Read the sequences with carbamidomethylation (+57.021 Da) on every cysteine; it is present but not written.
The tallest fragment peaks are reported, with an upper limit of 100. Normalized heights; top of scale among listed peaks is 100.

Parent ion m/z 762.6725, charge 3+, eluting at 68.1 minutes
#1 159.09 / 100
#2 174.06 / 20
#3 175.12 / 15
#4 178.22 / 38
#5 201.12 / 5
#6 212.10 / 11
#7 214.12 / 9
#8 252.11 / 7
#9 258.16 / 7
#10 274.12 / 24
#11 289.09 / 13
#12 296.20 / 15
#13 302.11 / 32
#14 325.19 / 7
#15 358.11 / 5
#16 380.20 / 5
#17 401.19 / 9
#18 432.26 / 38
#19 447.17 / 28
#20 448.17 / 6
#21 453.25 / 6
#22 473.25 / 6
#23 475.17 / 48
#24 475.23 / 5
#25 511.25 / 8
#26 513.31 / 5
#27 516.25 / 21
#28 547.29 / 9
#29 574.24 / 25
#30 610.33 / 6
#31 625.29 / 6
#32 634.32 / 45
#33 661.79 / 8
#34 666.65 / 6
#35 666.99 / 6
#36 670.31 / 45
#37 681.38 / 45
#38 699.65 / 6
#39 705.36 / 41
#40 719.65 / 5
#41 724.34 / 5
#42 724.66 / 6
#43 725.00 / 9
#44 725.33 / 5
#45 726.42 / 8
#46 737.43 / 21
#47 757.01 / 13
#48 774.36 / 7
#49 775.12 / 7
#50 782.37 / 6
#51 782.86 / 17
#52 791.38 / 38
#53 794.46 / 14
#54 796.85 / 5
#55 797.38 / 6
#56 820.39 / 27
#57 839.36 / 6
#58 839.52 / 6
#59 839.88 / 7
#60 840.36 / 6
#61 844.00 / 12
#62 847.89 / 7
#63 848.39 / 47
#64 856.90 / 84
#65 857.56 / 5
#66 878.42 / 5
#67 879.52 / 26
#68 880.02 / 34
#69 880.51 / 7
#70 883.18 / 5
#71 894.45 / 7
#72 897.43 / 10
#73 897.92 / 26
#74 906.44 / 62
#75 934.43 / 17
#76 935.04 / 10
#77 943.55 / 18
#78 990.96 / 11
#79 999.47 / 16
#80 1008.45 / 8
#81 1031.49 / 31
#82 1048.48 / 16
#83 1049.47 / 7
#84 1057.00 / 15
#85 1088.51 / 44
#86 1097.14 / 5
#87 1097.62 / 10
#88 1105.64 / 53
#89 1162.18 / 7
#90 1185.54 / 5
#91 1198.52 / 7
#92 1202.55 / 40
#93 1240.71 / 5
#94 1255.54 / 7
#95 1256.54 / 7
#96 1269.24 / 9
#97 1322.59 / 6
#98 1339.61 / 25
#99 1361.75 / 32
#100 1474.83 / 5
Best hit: (+42.01)-MDWVMK(+114.04)HNGPNDASDGTVR
Confidence: high
PTMs: acetylation on the N-terminus and a diglycine remnant of ubiquitin on K6 | Mass error: +0.1 ppm | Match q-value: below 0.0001 | From protein: Heterogeneous nuclear ribonucleoprotein H3 (HNRNPH3, P31942) | Location: 1-19 | Protein's organism: Homo sapiens | Precursor neutral mass: 2284.996 Da
Peak assignments: 159.09 immonium W, 174.06 b1, 175.12 y1, 201.12 internal-TV, 212.10 internal-PN, 252.11 internal-HN, 274.12 internal-DW-CO, 289.09 b2, 302.11 internal-DW, 380.20 internal-K(+114.04)H, 401.19 internal-DWV, 432.26 y4, 447.17 a3, 473.25 internal-VMK(+114.04), 475.17 b3, 511.25 internal-MK(+114.04)H, 516.25 y10^2, 547.29 y5, 574.24 b4, 625.29 internal-MK(+114.04)HN, 634.32 y6, 661.79 y13-NH3^2, 670.31 y13^2, 705.36 y7, 757.01 precursor-NH3^3, 782.37 y14-H2O^2, 782.86 y14-NH3^2, 791.38 y14^2, 820.39 y8, 847.89 y15-H2O^2, 848.39 y15-NH3^2, 856.90 y15^2, 897.43 y16-H2O^2, 897.92 y16-NH3^2, 906.44 y16^2, 934.43 y9, 990.96 y17-NH3^2, 999.47 y17^2, 1031.49 y10, 1048.48 y18-NH3^2, 1057.00 y18^2, 1088.51 y11, 1198.52 b8, 1202.55 y12, 1255.54 b9, 1256.54 b9 M+1, 1322.59 y13-NH3, 1339.61 y13

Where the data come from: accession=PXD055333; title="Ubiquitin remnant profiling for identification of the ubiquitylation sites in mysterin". Organism of origin: Homo sapiens. The sample: strain: HEK293T; material: cells; genotype: mysterin RING finger and RZ finger mutant (H4014N/H4509A) overexpression; extract: K-ε-GG ubiquitin remnant peptide enrichment. The proteins had been digested by trypsin. Instrument = Orbitrap Fusion Lumos; fragmentation = HCD.